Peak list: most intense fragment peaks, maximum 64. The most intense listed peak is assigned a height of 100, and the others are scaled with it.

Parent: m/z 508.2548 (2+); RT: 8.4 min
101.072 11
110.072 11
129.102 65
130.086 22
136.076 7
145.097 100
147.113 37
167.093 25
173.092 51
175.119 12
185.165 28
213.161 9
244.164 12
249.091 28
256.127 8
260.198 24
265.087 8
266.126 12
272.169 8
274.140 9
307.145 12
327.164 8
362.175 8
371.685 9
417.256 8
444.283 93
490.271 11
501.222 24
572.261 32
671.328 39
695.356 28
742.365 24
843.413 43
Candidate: TATAVAH(cam)C(cam)K (90%)
Mods: carbamidomethylation on H7 and carbamidomethylation on C8 | Molecular formula: C41H70N14O14S | Monoisotopic mass: 1014.4917 Da | Mass error: +3.3 ppm | Bonds covered: 7 of 8 | From protein: Small ribosomal subunit protein uS9 (RPS16, P62249) | Location: 18-26 | Observed mass: 1014.495 Da
Labelled peaks:
* 147.113 = y1 +K
* 307.145 = y2 +C(cam)
* 501.222 = y3 +H(cam)
* 572.261 = y4 +A
* 671.328 = y5 +V
* 742.365 = y6 +A
* 371.685 = y6 2+
* 843.413 = y7 +T
* 173.092 = b2 +TA
* 274.140 = b3 +T
* 129.102 = y1-H2O
* 130.086 = y1-NH3
* 256.127 = b3-H2O
* 327.164 = b4-H2O
* 145.097 = a2
* 266.126 = int AH(cam)
* 110.072 = imm H

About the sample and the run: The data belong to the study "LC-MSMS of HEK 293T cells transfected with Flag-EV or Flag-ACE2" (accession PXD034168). Species sampled: Homo sapiens. Anti-FLAG M2 immunoprecipitation from transfected HEK293T lysates, SDS-PAGE, whole-lane excision, in-gel trypsin digestion; Easy-nLC 1000 nanoLC coupled to Q Exactive, searched with Proteome Discoverer 1.4. Sample conditions: strain: HEK293T; material: cell lysate; genotype: Flag-ACE2 overexpression; treatment: bait: Flag-ACE2; extract: anti-FLAG M2 immunoprecipitation, whole gel lane. The peptides result from digestion with trypsin. Spectra were recorded on Q Exactive HF using HCD fragmentation.